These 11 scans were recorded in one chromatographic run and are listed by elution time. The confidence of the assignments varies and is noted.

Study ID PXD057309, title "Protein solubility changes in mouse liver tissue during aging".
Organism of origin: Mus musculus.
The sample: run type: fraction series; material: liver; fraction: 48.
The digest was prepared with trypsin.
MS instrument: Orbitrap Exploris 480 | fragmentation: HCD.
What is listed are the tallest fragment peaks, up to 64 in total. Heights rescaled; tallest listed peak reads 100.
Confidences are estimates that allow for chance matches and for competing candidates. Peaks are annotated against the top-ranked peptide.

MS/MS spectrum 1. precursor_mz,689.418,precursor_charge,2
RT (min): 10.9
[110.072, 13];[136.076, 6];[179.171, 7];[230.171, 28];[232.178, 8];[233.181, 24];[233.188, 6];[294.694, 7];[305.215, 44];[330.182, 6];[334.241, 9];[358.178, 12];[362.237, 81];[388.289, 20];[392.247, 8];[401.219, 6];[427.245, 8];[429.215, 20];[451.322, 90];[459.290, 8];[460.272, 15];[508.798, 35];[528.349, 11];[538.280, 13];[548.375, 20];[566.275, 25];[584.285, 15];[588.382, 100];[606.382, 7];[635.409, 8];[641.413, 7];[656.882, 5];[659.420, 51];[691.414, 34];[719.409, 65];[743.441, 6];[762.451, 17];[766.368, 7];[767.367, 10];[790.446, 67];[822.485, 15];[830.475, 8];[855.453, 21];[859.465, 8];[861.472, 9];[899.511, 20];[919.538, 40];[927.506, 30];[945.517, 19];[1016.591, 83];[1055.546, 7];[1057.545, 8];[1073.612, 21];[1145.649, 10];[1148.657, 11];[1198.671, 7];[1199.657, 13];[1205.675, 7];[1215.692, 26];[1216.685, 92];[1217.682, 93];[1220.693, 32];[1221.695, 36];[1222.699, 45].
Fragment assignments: immonium H at 110.072; immonium Y at 136.076; tag ion at 305.215; a1 at 334.241; int PPY at 358.178; b1 at 362.237; int PPYA at 429.215; y1 at 451.322; b2 at 459.290; y5++ at 460.272; y6++ at 508.798; a3 at 528.349; int PPYAH at 566.275; y2 at 588.382; y3-H2O at 641.413; y3 at 659.420; a4 at 691.414; b4 at 719.409; a5 at 762.451; b5 at 790.446; y4 at 822.485; a6 at 899.511; y5 at 919.538; b6 at 927.506; y6 at 1016.591
Match: (tmtpro)-GPPYAHK(tmtpro) (confidence 99%)
Explained intensity: 56%
Measured neutral mass: 1376.821 Da

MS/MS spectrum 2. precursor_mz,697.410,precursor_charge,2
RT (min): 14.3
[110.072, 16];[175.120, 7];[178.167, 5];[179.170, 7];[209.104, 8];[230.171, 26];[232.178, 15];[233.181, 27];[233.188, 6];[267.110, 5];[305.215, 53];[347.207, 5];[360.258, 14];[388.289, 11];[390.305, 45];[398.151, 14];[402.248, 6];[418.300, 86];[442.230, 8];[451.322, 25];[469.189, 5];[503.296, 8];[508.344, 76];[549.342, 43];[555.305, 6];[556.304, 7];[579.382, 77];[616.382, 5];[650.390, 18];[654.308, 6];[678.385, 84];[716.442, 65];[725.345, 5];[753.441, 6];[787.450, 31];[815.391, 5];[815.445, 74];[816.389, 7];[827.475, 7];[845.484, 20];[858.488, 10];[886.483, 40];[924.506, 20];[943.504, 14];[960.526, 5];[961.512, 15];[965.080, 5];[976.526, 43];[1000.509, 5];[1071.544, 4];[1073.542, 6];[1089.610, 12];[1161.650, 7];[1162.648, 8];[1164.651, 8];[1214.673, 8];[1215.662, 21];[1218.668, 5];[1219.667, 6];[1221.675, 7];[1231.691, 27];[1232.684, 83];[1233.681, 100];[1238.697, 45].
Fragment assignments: immonium H at 110.072; int HA at 209.104; int EH at 267.110; tag ion at 305.215; a1 at 390.305; int MEH at 398.151; b1 at 418.300; y1 at 451.322; int MEHA at 469.189; y2 at 508.344; b2 at 549.342; y3 at 579.382; a3 at 650.390; b3 at 678.385; y4 at 716.442; a4 at 787.450; b4 at 815.445; y5-H2O at 827.475; y5 at 845.484; a5 at 858.488; b5 at 886.483; b6 at 943.504; y6 at 976.526
Match: (tmtpro)-IMEHAGK(tmtpro) (confidence 99%)
Explained intensity: 59%
Species: Mus musculus
Measured neutral mass: 1392.805 Da

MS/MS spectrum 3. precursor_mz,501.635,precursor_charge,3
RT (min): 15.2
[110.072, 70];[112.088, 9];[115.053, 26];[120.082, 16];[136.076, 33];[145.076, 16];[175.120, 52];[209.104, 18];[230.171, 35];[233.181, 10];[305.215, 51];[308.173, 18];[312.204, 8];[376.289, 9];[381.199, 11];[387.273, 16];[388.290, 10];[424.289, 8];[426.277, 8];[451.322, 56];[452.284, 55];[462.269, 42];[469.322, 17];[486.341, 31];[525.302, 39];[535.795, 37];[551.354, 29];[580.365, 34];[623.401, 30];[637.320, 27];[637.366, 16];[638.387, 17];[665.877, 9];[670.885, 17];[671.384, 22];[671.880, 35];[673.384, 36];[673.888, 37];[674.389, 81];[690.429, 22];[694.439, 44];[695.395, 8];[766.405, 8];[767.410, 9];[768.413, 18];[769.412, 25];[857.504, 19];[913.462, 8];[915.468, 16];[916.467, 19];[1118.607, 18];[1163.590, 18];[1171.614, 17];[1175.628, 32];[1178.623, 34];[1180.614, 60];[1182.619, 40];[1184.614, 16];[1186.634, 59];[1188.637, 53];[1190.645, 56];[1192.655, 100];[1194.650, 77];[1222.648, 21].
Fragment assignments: immonium R-NH3 at 112.088; immonium F at 120.082; tag ion at 305.215; a1 at 424.289; y1 at 451.322; b1 at 452.284; b5++ at 462.269; b2 at 551.354; y2 at 580.365; b3-NH3 at 690.429; y3 at 695.395
Match: (tmtpro)-FVRTDEK(tmtpro) (confidence 90%)
Explained intensity: 18%
Species: Mus musculus
Measured neutral mass: 1501.883 Da

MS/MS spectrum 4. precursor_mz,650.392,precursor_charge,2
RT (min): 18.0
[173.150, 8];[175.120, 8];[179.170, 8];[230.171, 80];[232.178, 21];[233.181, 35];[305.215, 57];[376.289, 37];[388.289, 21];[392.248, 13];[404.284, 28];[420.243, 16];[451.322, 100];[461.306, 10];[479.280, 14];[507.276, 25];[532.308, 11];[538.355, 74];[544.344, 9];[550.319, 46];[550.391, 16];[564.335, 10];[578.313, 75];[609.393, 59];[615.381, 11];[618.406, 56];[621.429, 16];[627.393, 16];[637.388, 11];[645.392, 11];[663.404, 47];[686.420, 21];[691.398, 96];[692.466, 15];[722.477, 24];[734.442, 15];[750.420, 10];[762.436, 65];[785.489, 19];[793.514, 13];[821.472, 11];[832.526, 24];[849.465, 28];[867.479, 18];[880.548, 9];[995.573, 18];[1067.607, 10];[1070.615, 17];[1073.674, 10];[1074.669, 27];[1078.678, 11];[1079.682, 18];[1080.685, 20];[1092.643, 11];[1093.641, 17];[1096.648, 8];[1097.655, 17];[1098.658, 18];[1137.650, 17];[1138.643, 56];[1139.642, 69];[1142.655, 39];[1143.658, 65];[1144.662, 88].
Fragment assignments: tag ion at 305.215; b1 at 392.248; y1 at 451.322; a2 at 479.280; b2 at 507.276; y2 at 538.355; a3 at 550.319; b3 at 578.313; y3 at 609.393; a4 at 663.404; b4 at 691.398; y4 at 722.477; a5 at 734.442; b5 at 762.436; y5 at 793.514; a6 at 821.472; b6 at 849.465
Match: (tmtpro)-SDAIASK(tmtpro) (confidence 35%); (tmtpro)-SDAAISK(tmtpro) (confidence 15%)
Measured neutral mass: 1298.769 Da

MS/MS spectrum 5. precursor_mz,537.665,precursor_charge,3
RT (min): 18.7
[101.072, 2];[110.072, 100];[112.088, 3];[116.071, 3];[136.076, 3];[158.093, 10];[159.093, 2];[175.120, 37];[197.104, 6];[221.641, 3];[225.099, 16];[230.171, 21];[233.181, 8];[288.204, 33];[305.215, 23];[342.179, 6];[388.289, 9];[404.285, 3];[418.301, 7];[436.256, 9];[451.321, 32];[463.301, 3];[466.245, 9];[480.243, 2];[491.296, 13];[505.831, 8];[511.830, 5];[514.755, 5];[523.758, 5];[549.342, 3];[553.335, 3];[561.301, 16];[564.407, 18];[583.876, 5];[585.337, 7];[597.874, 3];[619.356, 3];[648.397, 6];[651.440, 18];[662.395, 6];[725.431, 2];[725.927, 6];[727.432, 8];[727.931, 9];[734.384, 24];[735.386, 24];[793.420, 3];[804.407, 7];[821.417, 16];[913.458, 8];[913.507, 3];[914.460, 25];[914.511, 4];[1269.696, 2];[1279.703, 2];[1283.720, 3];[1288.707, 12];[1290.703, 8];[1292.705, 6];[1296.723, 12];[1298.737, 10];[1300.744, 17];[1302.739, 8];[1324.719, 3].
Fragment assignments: immonium R-NH3 at 112.088; y1-NH3 at 158.093; y1 at 175.120; y2 at 288.204; tag ion at 305.215; b1 at 418.301; y5 at 561.301; b6++ at 597.874; b7++ at 662.395
Match: (tmtpro)-LK(tmtpro)AEGSEIR (confidence 75%)
Measured neutral mass: 1609.973 Da

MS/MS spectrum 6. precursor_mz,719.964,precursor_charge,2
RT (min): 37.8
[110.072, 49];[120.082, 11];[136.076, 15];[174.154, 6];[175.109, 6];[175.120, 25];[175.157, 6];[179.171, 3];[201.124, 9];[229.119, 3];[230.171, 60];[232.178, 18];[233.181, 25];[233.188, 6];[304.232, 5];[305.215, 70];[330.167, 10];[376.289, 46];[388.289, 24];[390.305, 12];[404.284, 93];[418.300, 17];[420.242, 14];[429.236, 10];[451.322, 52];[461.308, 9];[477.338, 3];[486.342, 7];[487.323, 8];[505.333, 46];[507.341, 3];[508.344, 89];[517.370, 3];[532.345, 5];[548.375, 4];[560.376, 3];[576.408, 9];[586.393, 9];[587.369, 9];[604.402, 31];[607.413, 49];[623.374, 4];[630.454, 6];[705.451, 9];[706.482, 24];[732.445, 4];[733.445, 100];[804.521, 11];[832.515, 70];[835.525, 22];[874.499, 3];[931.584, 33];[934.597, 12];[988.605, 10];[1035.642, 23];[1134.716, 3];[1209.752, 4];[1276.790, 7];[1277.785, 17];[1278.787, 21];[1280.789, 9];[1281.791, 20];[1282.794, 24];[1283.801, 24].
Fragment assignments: int TV at 201.124; int VE at 229.119; tag ion at 305.215; int TVE at 330.167; a1 at 376.289; b1 at 404.284; int TVEV at 429.236; y1 at 451.322; a2 at 477.338; b2-H2O at 487.323; b2 at 505.333; y2 at 508.344; a3 at 576.408; b3-H2O at 586.393; b3 at 604.402; y3 at 607.413; a4 at 705.451; y4 at 706.482; b4 at 733.445; a5 at 804.521; b5 at 832.515; y5 at 835.525; b6 at 931.584; y6 at 934.597; b7 at 988.605; y7 at 1035.642
Match: (tmtpro)-VTVEVVGK(tmtpro) (confidence 99%)
Explained intensity: 63%
Species: Mus musculus
Measured neutral mass: 1437.913 Da

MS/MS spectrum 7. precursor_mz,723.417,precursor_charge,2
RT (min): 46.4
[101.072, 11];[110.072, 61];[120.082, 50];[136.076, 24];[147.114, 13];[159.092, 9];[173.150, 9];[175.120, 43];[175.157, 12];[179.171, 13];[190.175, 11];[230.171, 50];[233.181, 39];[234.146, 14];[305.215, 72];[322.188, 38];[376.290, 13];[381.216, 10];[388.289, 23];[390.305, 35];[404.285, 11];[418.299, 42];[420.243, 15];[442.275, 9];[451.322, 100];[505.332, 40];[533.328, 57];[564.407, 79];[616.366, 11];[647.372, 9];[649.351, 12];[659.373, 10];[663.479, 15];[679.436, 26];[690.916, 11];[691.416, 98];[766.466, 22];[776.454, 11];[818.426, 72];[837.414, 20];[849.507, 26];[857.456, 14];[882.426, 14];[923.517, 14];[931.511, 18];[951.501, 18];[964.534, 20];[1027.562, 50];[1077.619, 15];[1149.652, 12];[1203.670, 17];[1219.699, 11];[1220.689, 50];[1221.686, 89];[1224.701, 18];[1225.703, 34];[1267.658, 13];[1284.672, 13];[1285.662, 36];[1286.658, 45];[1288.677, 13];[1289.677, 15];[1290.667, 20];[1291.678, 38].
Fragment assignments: tag ion at 305.215; a1 at 390.305; b1 at 418.299; y1 at 451.322; a2 at 505.332; b2 at 533.328; y2 at 564.407; b3-CH4SO at 616.366; y3 at 679.436; precursor-CH4SO++ at 691.416; y4 at 766.466; b5-CH4SO at 818.426; y5-CH4SO at 849.507; b5 at 882.426; b6-CH4SO at 931.511; y6-CH4SO at 964.534
Match: (tmtpro)-LDM(ox)SDLK(tmtpro) (confidence 99%)
Explained intensity: 40%
Measured neutral mass: 1444.819 Da

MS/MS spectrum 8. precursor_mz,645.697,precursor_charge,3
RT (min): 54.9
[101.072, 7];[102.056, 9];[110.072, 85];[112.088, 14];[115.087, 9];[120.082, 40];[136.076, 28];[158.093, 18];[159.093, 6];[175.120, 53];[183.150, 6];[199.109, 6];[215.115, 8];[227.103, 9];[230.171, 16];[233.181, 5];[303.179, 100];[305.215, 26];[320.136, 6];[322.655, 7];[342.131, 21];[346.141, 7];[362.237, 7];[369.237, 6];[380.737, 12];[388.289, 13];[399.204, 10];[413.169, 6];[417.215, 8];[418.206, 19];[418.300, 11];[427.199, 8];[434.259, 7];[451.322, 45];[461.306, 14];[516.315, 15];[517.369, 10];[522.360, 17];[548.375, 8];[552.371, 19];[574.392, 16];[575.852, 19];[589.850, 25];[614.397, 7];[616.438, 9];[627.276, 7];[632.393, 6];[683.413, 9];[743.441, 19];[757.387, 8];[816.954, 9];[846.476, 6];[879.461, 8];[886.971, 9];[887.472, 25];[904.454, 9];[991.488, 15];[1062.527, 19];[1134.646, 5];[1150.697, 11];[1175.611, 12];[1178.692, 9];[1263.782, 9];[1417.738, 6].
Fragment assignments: immonium E at 102.056; immonium R-NH3 at 112.088; immonium F at 120.082; y1-NH3 at 158.093; y1 at 175.120; int PE-CO at 199.109; y2-NH3 at 215.115; int PE at 227.103; y3 at 303.179; tag ion at 305.215; y6++ at 322.655; int PED at 342.131; b1 at 362.237; b4++ at 380.737; int PEDA at 413.169; y4 at 418.206; b7++ at 516.315; b8++ at 589.850; b3-NH3 at 614.397; y6-NH3 at 627.276; b4-NH3 at 743.441; y7 at 757.387; b12++ at 816.954; y8 at 904.454; y9 at 991.488; y10 at 1062.527; a8 at 1150.697; y11 at 1175.611; b8 at 1178.692; y13 at 1417.738
Match: (tmtpro)-GRLEIASFLPEDAGR (confidence 99%)
Explained intensity: 53%
Species: Mus musculus
Measured neutral mass: 1934.069 Da

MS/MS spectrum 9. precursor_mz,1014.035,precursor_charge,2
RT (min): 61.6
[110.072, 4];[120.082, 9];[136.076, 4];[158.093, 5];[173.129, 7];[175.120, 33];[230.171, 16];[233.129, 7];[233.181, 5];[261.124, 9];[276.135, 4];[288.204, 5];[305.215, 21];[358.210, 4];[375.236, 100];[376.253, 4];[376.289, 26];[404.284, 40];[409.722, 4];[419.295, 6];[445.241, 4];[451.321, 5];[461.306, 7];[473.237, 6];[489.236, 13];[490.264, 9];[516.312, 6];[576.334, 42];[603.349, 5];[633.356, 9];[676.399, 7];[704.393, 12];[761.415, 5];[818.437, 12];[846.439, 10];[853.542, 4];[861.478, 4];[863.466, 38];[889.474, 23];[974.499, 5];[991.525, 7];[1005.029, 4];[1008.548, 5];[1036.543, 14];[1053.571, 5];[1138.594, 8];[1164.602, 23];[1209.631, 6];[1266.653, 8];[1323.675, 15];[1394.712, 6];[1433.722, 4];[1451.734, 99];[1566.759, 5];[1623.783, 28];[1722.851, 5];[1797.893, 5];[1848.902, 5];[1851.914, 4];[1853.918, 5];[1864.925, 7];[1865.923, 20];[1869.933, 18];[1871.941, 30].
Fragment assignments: immonium F at 120.082; immonium Y at 136.076; y1-NH3 at 158.093; y1 at 175.120; int PY-CO at 233.129; int PY at 261.124; int FQ at 276.135; y2 at 288.204; tag ion at 305.215; y3-NH3 at 358.210; y3 at 375.236; a1 at 376.289; b1 at 404.284; b2 at 461.306; y4-NH3 at 473.237; int PYLD at 489.236; y4 at 490.264; b3 at 576.334; y5 at 603.349; b4 at 633.356; a5 at 676.399; b5 at 704.393; b6 at 761.415; b7 at 818.437; y7-NH3 at 846.439; a8 at 861.478; y7 at 863.466; b8 at 889.474; y8-NH3 at 974.499; y8 at 991.525; precursor-H2O++ at 1005.029; a9 at 1008.548; b9 at 1036.543; y9 at 1138.594; b10 at 1164.602; y10 at 1209.631; y11 at 1266.653; y12 at 1323.675; y13 at 1394.712; y14-H2O at 1433.722; y14 at 1451.734; y15 at 1566.759; y16 at 1623.783; b15-NH3 at 1722.851
Match: (tmtpro)-VGDGAGGAFQPYLDSLR (confidence 99%)
Explained intensity: 81%
Species: Mus musculus
Measured neutral mass: 2026.055 Da

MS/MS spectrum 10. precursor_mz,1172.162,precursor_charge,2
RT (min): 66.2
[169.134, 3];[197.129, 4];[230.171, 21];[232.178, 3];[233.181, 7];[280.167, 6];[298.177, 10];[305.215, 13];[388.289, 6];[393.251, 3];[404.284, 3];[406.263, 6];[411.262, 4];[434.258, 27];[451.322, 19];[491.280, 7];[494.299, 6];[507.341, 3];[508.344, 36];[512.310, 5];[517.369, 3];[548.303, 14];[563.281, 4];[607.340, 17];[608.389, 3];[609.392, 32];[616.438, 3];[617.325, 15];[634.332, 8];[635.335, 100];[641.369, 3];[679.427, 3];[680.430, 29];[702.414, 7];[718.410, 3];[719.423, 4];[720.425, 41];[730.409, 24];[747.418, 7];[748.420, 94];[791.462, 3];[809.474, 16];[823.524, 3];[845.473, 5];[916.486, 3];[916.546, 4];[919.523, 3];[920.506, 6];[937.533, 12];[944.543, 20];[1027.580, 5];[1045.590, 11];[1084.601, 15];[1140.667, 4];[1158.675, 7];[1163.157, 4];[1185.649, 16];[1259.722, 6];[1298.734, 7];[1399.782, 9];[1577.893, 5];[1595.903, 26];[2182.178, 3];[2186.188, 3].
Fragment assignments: int PV-CO at 169.134; int PV at 197.129; int SIP-H2O at 280.167; int SIP at 298.177; tag ion at 305.215; a1 at 406.263; int IPVT at 411.262; b1 at 434.258; y1 at 451.322; b2 at 491.280; y2 at 508.344; int PVTLT at 512.310; b3 at 548.303; a4 at 607.340; y3 at 609.392; b4-H2O at 617.325; b4 at 635.335; y4 at 680.430; a5 at 720.425; b5-H2O at 730.409; b5 at 748.420; y5-H2O at 791.462; y5 at 809.474; b6 at 845.473; a7 at 916.546; y6-H2O at 919.523; y6-NH3 at 920.506; y6 at 937.533; b7 at 944.543; b8-H2O at 1027.580; b8 at 1045.590; y7 at 1084.601; b9-H2O at 1140.667; b9 at 1158.675; precursor-H2O++ at 1163.157; y8 at 1185.649; b10 at 1259.722; y9 at 1298.734; y10 at 1399.782; y12-H2O at 1577.893; y12 at 1595.903
Match: (tmtpro)-EGGSIPVTLTFQEATGK(tmtpro) (confidence 99%)
Explained intensity: 86%
Species: Mus musculus
Measured neutral mass: 2342.309 Da

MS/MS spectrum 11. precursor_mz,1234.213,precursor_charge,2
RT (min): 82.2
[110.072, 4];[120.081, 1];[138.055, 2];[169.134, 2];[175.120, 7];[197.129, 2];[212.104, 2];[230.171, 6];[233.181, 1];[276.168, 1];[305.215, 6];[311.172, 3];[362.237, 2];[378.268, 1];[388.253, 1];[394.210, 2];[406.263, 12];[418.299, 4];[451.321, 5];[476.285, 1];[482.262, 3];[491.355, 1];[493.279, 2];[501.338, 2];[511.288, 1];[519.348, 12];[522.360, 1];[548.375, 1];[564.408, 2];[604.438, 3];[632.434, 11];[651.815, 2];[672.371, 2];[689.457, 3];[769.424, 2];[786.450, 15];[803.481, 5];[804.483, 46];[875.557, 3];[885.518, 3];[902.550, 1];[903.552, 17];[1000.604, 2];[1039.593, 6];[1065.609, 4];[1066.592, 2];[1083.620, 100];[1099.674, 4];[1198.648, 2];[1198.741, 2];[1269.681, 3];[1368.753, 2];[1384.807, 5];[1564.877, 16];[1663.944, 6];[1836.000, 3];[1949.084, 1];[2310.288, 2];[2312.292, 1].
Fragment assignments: int VP-CO at 169.134; y1 at 175.120; int VP at 197.129; int PN at 212.104; y2 at 276.168; tag ion at 305.215; int VPN at 311.172; a1 at 378.268; b1 at 406.263; y4 at 476.285; int PVVAD at 482.262; a2 at 491.355; b2-H2O at 501.338; int PNVTV at 511.288; b2 at 519.348; a3 at 604.438; b3 at 632.434; y6-NH3 at 672.371; b4 at 689.457; y7-NH3 at 769.424; y7 at 786.450; b5 at 804.483; a6 at 875.557; y8 at 885.518; b6 at 903.552; b7 at 1000.604; y10-H2O at 1065.609; y10-NH3 at 1066.592; y10 at 1083.620; b8 at 1099.674; y11 at 1198.648; b9 at 1198.741; y12 at 1269.681; y13 at 1368.753; b11 at 1384.807; y15 at 1564.877; y16 at 1663.944; y18 at 1836.000; y19 at 1949.084
Match: (tmtpro)-TLLGDVPVVADPTVPNVTVTR (confidence 99%)
Explained intensity: 86%
Species: Mus musculus
Measured neutral mass: 2466.411 Da